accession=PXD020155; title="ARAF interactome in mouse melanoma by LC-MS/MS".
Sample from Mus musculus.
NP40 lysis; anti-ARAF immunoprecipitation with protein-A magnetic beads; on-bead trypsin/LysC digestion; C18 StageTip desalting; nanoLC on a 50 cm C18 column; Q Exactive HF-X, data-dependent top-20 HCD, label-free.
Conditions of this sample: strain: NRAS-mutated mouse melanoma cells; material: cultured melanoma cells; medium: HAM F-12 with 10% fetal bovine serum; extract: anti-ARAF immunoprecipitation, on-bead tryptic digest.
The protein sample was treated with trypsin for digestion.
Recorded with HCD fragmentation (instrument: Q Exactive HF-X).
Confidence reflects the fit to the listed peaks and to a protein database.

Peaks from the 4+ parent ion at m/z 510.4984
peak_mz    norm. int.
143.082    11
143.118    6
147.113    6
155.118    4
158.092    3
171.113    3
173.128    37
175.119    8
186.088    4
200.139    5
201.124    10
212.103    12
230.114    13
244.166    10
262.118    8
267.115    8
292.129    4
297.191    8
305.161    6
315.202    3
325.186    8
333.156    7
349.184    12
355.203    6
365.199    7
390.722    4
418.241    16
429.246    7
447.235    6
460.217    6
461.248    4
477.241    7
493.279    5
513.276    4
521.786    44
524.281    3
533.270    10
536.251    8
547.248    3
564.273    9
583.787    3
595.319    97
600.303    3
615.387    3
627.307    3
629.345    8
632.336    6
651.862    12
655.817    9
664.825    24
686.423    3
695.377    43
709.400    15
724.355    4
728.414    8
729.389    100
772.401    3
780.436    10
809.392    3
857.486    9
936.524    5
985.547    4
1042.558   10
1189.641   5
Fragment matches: y1 +R = 175.119; y3 +SS = 349.184; y4 +Q = 477.241; y5 +S = 564.273; b10++ = 536.251; b13++ +LSG = 664.825; y1-NH3 = 158.092; y4-NH3 = 460.217; y5-NH3 = 547.248; b11-H2O++ = 583.787; b12-H2O++ = 627.307; b13-H2O++ = 655.817; a3 = 292.129
Proposed sequence: FGDRNGLSHSLSGFSQSSR (0.90)
Chemical formula: C85H131N29O30
Calculated monoisotopic mass: 2037.9617 Da
Share of listed intensity explained: 13%
Backbone bonds with an ion: 6 of 18
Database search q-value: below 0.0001
Protein's organism: Mus musculus
Neutral mass: 2037.964 Da
Residues the ladder does not order: F1-S10, L11-G13
Likely also present: AASIFGGAKPVDTAAR, charge 3, m/z 511.28; its peaks: b2 = 143.082; b3 = 230.114; y4 = 418.241; y5 = 533.270; y6 = 632.336; y7 = 729.389; y8 = 857.486; y10 = 985.547; y11 = 1042.558